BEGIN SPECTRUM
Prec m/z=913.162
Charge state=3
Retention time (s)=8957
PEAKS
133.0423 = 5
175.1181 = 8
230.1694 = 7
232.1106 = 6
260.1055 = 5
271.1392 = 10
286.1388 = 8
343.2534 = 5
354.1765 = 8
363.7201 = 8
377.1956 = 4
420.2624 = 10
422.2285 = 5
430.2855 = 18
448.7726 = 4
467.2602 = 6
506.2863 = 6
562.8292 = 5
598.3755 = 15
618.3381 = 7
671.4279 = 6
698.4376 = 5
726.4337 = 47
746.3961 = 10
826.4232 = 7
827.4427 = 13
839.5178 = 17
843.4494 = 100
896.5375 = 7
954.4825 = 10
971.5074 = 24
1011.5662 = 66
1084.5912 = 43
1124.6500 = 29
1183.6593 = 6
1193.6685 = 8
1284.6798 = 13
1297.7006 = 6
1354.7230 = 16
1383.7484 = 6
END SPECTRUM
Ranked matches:
#1 [+229.1629]-LSPAQLGDIC[+57.0215]VGNVLQPGAGAIMAR, very strong, 99%
PTMs: a TMT 6/10/11-plex tag on the N-terminus and carbamidomethylation on C10; Elemental formula: C115[13C]4H202N33[15N]O35S2; Theoretical neutral mass: 2736.4618 Da; Explained intensity: 90%; Bonds covered: 19 of 24; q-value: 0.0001; Protein match: acetyl-CoA C-acetyltransferase (ACAA1, A0ABI7WP29); Position in protein: 80-104; Species: Felis catus; Order taken from the database: P3-A4, G18-A19, G20-I22, M23-A24
Annotation:
* 843.4494 = y9+
* 1011.5662 = b8+
* 726.4337 = b5+
* 1084.5912 = y11+
* 1124.6500 = b9+
* 971.5074 = y10+
* 430.2855 = b2+
* 839.5178 = b6+
* 1354.7230 = y14+
* 598.3755 = b4+
* 1284.6798 = b10+
* 746.3961 = y8+
* 954.4825 = y10-NH3+
* 271.1392 = int(VGN)
* 175.1181 = y1+
* 286.1388 = int(LGD)
* 354.1765 = int(QPGA)
* 618.3381 = y6+
* 826.4232 = y9-NH3+
* 896.5375 = b7+
* 230.1694 = tag ion
* 467.2602 = int(PAQLG)
* 1183.6593 = y12+
* 1383.7484 = b11+
* 1297.7006 = y13+
* 232.1106 = int(C[+57.0215]V-CO)
* 343.2534 = b1+
* 260.1055 = int(C[+57.0215]V)
* 422.2285 = y9++
* 698.4376 = a5+
* 133.0423 = Imm-C(cam)
* 377.1956 = y3+

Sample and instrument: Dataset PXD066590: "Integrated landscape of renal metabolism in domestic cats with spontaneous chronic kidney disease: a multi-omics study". The specimen is from Felis catus. Sample details: material: kidney medulla. For digestion, trypsin was used. Tandem mass spectra were obtained on Orbitrap Fusion Lumos.